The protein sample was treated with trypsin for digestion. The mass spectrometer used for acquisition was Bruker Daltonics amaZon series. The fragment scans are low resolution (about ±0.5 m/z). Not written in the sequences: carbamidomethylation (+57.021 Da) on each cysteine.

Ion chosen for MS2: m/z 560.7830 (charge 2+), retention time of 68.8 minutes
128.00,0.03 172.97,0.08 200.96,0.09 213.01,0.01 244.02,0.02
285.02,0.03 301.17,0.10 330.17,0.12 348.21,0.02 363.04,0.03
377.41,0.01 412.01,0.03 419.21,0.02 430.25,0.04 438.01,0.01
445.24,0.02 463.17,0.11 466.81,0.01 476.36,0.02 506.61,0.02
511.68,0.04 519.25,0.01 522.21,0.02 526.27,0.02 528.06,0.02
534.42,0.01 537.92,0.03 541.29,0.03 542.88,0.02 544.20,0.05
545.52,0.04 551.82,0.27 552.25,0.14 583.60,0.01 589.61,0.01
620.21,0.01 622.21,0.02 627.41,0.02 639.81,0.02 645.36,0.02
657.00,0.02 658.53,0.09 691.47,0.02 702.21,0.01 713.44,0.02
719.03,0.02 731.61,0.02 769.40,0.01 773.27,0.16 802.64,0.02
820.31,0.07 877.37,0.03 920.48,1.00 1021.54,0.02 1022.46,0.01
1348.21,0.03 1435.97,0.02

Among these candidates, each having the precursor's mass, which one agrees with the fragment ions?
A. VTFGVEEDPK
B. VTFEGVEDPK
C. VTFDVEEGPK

Answer: C
b and y ions with a match: 8 for A, 9 for B and 15 for C.

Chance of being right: 0.99
Fragment assignments:
* 244.02 = y2+
* 301.17 = y3+
* 430.25 = y4+
* 658.53 = y6+
* 773.27 = y7+
* 920.48 = y8+
* 1021.54 = y9+
* 511.68 = y9++
* 200.96 = b2+
* 348.21 = b3+
* 463.17 = b4+
* 820.31 = b7+
* 877.37 = b8+
* 541.29 = y5-H2O+
* 330.17 = b3-H2O+
* 445.24 = b4-H2O+
* 544.20 = b5-H2O+
* 172.97 = a2+
* 551.82 = precursor-H2O++
* 1022.46 = y9+ isotope